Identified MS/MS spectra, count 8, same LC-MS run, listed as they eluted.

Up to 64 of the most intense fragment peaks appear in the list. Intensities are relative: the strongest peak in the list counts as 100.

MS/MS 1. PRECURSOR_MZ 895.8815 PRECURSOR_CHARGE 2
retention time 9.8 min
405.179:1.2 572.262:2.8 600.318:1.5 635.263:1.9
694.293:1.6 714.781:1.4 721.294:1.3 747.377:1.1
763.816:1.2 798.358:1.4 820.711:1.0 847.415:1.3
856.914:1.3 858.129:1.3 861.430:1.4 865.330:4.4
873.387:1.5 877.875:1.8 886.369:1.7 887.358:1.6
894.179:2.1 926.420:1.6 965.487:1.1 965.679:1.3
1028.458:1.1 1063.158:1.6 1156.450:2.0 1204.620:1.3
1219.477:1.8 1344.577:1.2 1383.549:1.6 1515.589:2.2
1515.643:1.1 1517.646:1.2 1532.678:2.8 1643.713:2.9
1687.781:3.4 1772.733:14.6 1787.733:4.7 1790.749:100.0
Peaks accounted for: 572.262 b(5); 635.263 y(6); 798.358 b(7); 865.330 y(8); 887.358 prec-17^2+; 926.420 b(9); 1219.477 y(12); 1344.577 b(13); 1383.549 b(14)-18; 1515.643 b(15); 1643.713 b(16); 1790.749 prec
Match: KQGEEPEGATESTGNQE
Match confidence: 0.90
PTMs: none
Calculated monoisotopic mass: 1789.7602 Da
Error: -6.6 ppm
Protein match: Protein phosphatase 1 regulatory subunit 1A (Ppp1r1a, P19103)
Precursor neutral mass: 1789.748 Da

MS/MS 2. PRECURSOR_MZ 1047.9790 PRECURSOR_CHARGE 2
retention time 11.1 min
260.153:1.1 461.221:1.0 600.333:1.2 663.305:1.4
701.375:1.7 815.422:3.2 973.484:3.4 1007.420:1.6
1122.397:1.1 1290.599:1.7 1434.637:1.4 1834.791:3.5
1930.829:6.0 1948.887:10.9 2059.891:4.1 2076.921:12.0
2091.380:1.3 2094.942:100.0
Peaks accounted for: 260.153 y(2); 461.221 y(4); 600.333 b(6); 701.375 b(7); 815.422 b(8); 973.484 b(10); 1007.420 y(10); 1930.829 b(20)-18; 1948.887 b(20); 2094.942 prec
Match: KALASETNGTDSNGSNSSNIQ
Match confidence: 0.90
PTMs: none
Calculated monoisotopic mass: 2093.9461 Da
Error: -1.3 ppm
Protein match: Protein phosphatase 3 catalytic subunit alpha (Ppp3ca, P63329)
Precursor neutral mass: 2093.943 Da

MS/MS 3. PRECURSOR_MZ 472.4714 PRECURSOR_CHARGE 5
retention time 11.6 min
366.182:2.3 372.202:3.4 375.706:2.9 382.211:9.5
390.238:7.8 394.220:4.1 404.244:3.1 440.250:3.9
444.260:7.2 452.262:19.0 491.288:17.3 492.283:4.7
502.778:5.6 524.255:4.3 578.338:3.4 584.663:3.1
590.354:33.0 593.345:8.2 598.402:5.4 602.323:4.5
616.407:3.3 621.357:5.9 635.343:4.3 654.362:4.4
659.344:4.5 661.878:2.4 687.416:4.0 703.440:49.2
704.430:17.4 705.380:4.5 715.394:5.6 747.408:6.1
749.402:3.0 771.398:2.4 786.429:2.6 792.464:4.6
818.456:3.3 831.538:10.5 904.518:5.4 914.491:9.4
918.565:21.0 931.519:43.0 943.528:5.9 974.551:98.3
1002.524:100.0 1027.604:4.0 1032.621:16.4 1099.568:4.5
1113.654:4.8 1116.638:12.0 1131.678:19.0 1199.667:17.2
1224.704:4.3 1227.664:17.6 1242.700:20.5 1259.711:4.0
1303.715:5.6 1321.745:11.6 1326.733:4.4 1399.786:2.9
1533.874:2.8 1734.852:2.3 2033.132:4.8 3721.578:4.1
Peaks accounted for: 382.211 b(4); 390.238 y(3); 491.288 y(4); 492.283 y(4) M+1; 590.354 y(5); 621.357 y(11)-18^2+; 703.440 y(6); 715.394 b(7)-17; 786.429 b(8)-17; 831.538 y(7); 914.491 b(10)-17; 918.565 y(8); 931.519 b(10); 974.551 a(11); 1002.524 b(11); 1032.621 y(9); 1099.568 b(12); 1113.654 y(10)-18; 1131.678 y(10); 1199.667 a(13); 1227.664 b(13); 1242.700 y(11)-17; 1259.711 y(11); 1326.733 b(14)
Match: RAPGPPRAAGAPQVNSKLVTKRS
Match confidence: 0.99
PTMs: none
Calculated monoisotopic mass: 2357.3404 Da
Error: -8.4 ppm
Precursor neutral mass: 2357.321 Da

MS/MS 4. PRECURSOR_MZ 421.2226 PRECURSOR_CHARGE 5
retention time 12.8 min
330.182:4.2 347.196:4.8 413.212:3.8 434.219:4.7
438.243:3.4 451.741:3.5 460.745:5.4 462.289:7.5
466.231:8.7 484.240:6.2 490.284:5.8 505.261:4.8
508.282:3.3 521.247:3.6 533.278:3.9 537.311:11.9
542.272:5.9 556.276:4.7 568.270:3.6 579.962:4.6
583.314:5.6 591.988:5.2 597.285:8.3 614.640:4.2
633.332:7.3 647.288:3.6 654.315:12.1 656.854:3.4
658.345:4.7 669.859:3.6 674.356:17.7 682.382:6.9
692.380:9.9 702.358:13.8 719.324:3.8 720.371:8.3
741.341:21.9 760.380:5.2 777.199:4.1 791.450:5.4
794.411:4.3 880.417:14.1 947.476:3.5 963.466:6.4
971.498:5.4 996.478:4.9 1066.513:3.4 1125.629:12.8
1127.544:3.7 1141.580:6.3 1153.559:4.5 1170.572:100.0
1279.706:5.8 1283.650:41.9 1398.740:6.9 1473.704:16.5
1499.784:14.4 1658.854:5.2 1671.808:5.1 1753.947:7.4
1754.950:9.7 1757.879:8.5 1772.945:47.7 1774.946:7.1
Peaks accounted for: 330.182 y(3)-17; 347.196 y(3); 434.219 y(4); 484.240 int. ETPR; 490.284 int. PRVH; 533.278 y(10)-18^2+; 542.272 y(10)^2+; 583.314 b(5); 597.285 y(5); 633.332 y(12)-18^2+; 654.315 y(6); 682.382 b(6); 702.358 y(13)-17^2+; 741.341 y(7); 760.380 y(14)^2+; 880.417 y(8)-17; 996.478 y(9); 1066.513 y(10)-17; 1153.559 y(11)-17; 1170.572 y(11); 1283.650 y(12); 1658.854 y(15)-17; 1754.950 y(16)-18; 1772.945 y(16)
Match: VETPRVHISSVRSGYSTAR
Match confidence: 0.99
PTMs: none
Calculated monoisotopic mass: 2101.1028 Da
Error: -12.5 ppm
Protein match: Neurofilament light polypeptide (Nefl, P19527)
Precursor neutral mass: 2101.077 Da

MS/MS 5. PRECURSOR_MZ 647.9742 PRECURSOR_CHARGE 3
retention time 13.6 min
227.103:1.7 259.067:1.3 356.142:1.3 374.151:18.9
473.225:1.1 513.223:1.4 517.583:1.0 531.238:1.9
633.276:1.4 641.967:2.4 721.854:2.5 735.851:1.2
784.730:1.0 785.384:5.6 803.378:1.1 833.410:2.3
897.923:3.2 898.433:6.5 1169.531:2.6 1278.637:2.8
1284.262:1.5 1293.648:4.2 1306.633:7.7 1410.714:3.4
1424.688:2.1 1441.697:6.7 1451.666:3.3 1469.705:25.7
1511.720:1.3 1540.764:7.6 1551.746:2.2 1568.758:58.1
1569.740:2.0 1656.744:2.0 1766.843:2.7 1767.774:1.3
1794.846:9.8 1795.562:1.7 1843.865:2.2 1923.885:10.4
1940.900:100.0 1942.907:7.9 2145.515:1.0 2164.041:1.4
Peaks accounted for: 227.103 int. PE; 356.142 y(3)-18; 374.151 y(3); 473.225 y(4); 513.223 b(5)-18; 531.238 b(5); 641.967 prec-18^3+; 833.410 b(15)^2+; 897.923 b(16)^2+; 898.433 b(16)^2+ M+1; 1169.531 b(11); 1278.637 a(12); 1306.633 b(12); 1441.697 a(13); 1451.666 b(13)-18; 1469.705 b(13); 1540.764 y(13); 1551.746 b(14)-17; 1568.758 b(14); 1569.740 b(14) M+1; 1766.843 y(15)-17; 1794.846 b(16)
Match: GTKDEGPKEVQHYVPEE
Match confidence: 0.90
PTMs: none
Calculated monoisotopic mass: 1940.9116 Da
Error: -5.6 ppm
Protein match: G-protein coupled receptor 37-like 1 (Gpr37l1, Q9QYC5)
Precursor neutral mass: 1940.901 Da

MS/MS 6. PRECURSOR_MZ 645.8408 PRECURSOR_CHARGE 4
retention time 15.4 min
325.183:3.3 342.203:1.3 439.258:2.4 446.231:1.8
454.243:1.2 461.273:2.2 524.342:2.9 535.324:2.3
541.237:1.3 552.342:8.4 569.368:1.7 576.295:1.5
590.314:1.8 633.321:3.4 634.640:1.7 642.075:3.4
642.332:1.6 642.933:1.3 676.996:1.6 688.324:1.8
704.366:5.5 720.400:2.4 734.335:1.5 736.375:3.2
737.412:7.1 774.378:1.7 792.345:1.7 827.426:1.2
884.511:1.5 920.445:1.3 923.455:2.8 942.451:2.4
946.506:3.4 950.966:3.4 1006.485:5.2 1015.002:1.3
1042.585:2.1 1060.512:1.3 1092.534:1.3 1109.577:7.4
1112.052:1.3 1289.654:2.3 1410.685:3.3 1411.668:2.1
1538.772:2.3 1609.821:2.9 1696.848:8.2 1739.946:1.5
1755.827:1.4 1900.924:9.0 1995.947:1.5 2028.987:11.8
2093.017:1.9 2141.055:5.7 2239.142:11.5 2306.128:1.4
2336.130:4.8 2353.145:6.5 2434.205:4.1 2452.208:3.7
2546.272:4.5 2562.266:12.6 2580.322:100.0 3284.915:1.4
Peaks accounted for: 325.183 b(3)-17; 342.203 b(3); 439.258 b(4); 446.231 int. IQGF; 461.273 y(3); 535.324 b(5)-17; 552.342 b(5); 590.314 y(4); 676.996 y(16)^3+; 704.366 y(5); 720.400 b(7)-17; 736.375 b(13)^2+; 737.412 b(7); 884.511 b(8); 942.451 y(15)-17^2+; 946.506 y(7); 950.966 y(15)^2+; 1006.485 y(16)-17^2+; 1015.002 y(16)^2+; 1042.585 b(10); 1060.512 b(18)^2+; 1092.534 y(8)-17; 1109.577 y(8); 1410.685 y(10); 1411.668 y(10) M+1; 1538.772 y(11); 1609.821 y(12); 1696.848 y(13); 1900.924 y(15); 2028.987 y(16); 2239.142 y(18); 2306.128 b(19); 2336.130 y(19)-17; 2353.145 y(19); 2434.205 b(20); 2452.208 y(20); 2580.322 prec
Match: KVNPIQGFSAKWDYNKNEWKK
Match confidence: 0.99
PTMs: none
Calculated monoisotopic mass: 2579.3285 Da
Error: +2.2 ppm
Precursor neutral mass: 2579.334 Da

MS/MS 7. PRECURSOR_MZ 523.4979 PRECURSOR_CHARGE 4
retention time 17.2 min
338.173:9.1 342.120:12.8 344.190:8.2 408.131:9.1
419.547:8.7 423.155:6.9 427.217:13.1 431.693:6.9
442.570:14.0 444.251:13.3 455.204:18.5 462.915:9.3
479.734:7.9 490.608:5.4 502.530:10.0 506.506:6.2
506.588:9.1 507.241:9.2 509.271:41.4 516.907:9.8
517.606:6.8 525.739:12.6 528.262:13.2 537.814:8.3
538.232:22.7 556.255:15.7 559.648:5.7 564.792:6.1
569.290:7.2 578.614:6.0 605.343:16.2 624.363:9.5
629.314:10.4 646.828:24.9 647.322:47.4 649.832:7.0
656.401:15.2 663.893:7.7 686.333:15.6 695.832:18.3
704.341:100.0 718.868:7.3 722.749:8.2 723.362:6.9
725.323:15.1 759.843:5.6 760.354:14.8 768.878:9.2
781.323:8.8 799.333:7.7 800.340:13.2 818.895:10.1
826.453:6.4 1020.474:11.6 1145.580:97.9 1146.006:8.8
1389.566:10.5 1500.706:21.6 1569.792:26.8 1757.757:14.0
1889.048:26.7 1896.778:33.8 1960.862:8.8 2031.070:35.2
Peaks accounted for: 342.120 b(3); 427.217 a(4); 444.251 y(7)^2+; 455.204 b(4); 528.262 a(5); 556.255 b(5); 564.792 y(9)-17^2+; 646.828 y(10)^2+; 695.832 y(11)-17^2+; 704.341 y(11)^2+; 759.843 y(12)-17^2+; 781.323 b(7)-18; 799.333 b(7); 818.895 y(13)^2+; 1145.580 y(9)
Match: PEDLTQDFEELKREERG
Match confidence: 0.99
PTMs: none
Calculated monoisotopic mass: 2089.9916 Da
Error: -13.9 ppm
Precursor neutral mass: 2089.962 Da

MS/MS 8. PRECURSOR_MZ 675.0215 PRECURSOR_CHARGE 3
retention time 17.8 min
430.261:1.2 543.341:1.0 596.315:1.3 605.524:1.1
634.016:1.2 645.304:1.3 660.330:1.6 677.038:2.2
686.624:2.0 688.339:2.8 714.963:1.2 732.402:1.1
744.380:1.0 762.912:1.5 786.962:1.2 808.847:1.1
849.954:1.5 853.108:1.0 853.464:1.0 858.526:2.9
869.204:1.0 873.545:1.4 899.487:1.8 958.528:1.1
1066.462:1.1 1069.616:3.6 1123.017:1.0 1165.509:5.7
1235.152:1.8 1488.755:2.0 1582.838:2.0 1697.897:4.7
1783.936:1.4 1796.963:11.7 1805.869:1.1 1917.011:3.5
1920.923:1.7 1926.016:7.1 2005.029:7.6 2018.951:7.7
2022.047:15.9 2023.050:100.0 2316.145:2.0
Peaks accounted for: 688.339 b(12)^2+; 858.526 y(8); 1069.616 y(10); 1488.755 b(13); 1697.897 y(15); 1796.963 y(16); 1926.016 y(17); 2023.050 prec
Match: PEVDEDRIPNPLLKSTLS
Match confidence: 0.90
PTMs: none
Calculated monoisotopic mass: 2022.0633 Da
Error: -10.2 ppm
Protein match: Protein phosphatase 1 regulatory subunit 1A (Ppp1r1a, P19103)
Precursor neutral mass: 2022.043 Da

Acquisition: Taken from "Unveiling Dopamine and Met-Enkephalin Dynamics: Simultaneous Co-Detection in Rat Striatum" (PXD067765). The sample derives from Rattus norvegicus. Sample conditions: material: striatal slice releasate; extract: C18 microbead capture. The experiment did not involve protease digestion of the sample. Mass spectrometer: timsTOF Pro 2.